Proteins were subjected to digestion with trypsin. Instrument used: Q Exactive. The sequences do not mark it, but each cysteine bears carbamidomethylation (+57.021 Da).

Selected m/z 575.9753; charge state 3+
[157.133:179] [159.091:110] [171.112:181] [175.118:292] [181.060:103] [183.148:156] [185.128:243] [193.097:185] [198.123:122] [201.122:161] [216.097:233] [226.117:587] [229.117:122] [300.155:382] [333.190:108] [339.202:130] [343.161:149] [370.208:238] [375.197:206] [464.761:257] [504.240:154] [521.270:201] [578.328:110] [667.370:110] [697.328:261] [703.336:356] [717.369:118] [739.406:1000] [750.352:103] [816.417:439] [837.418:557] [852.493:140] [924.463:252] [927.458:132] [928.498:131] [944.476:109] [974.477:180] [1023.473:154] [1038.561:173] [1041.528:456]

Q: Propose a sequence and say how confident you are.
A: LAATAASVPQLQAEAER (confidence 99%)

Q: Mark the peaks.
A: a2+ (157.133), y1+ (175.118), b2+ (185.128), b4-H2O+ (339.202), QLQ internal (370.208), y3+ (375.197), y4+ (504.240), y9++ (521.270), b8-H2O+ (667.370), y6+ (703.336), y7+ (816.417), y8-NH3+ (927.458), y8+ (944.476), y9+ (1041.528)
Probable second peptide in the scan: VENIYMIDR (2+), giving b2+ (229.117), b3+ (343.161), y5+ (697.328), b6+ (750.352), y7+ (924.463)